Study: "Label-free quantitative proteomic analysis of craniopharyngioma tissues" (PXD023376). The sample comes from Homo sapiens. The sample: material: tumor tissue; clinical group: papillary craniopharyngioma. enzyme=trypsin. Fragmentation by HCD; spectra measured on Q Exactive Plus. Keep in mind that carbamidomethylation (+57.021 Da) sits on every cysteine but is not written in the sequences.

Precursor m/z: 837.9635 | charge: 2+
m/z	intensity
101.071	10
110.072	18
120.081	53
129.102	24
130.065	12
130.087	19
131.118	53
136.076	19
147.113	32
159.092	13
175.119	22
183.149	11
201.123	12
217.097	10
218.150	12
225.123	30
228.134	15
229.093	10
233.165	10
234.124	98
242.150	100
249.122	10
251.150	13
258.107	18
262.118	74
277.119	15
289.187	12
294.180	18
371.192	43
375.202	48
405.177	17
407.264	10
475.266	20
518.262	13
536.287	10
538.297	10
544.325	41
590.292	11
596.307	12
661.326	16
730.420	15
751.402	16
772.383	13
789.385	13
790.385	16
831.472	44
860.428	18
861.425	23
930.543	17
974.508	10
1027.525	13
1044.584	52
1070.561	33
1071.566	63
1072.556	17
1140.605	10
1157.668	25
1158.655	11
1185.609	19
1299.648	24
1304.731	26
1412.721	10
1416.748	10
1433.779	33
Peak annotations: {"147.113": "y1", "294.180": "y2", "407.264": "y3", "544.325": "y4", "730.420": "y6", "831.472": "y7", "930.543": "y8", "1044.584": "y9", "1157.668": "y10", "1304.731": "y11", "1433.779": "y12", "242.150": "b2", "371.192": "b3", "518.262": "b4", "129.102": "y1-H2O", "130.087": "y1-NH3", "1416.748": "y12-NH3", "225.123": "b2-NH3", "375.202": "internal FLN", "405.177": "internal QEF", "101.071": "imm. Q", "110.072": "imm. H", "120.081": "imm. F"}
ID: LQEFLNVTSVHLFK - near certain, 99%
PTMs: none
Calculated mass: 1673.9141 Da
Precursor mass error: -1.0 ppm
Source protein: Coagulation factor XIII A chain (F13A1, P00488)
Observed mass: 1673.912 Da
Residues whose order the peaks leave open: L1-Q2, S9-V10